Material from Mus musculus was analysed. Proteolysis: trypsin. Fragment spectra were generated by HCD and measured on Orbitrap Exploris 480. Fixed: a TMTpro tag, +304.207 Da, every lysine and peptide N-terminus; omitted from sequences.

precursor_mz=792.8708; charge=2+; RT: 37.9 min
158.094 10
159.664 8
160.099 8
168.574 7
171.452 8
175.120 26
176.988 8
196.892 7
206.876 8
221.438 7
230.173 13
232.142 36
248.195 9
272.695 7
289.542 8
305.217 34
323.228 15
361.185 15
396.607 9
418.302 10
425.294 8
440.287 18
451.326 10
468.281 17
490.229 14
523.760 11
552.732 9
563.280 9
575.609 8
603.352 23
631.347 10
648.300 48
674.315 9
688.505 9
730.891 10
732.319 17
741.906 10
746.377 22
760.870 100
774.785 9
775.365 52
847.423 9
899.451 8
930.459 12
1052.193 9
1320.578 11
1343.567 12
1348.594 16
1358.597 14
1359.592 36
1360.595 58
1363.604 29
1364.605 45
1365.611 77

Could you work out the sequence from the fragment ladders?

The precursor ion (m/z 792.8708, charge 2+) has a neutral mass of 1583.727 Da.

y series, read from the C-terminus, starting from water plus a proton (19.018):
y1 175.120: +156.102 = R
y2 232.142: +57.022 = G
y3 361.185: +129.043 = E
y4 490.229: +129.044 = E
From the final y ion to the whole peptide (MH+): 1094.51 = a stretch that the mass alone does not identify

From a start of one proton (1.007), the b ions read from the N-terminal end:
b1 468.281: +467.274 = Y with the terminal +304.21
b2 631.347: +163.066 = Y
b3 746.377: +115.030 = D
b4 847.423: +101.046 = T

Across the two ladders, b 847.423 to the complement of y 490.229: 248.09 = tentatively M(+15.99) + T, order unknown

So far the sequence reads YYDT[248.09 Da]EEGR, with masses in place of the unread parts.

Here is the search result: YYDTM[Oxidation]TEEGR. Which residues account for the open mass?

Gap 248.09 -> M[Oxidation]T (248.083)
The peptide's calculated mass is 1583.710 Da.

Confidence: 0.99
What each peak is: 760.870 precursor-CH4SO++, 775.365 y(7)-CH4SO, 232.142 y(2), 305.217 cleaved tag, 175.120 y(1), 603.352 a(2), 746.377 b(3), 440.287 a(1), 468.281 b(1), 361.185 y(3), 490.229 y(4), 930.459 b(5)-CH4SO, 158.094 y(1)-NH3, 631.347 b(2), 674.315 y(6)-CH4SO, 847.423 b(4)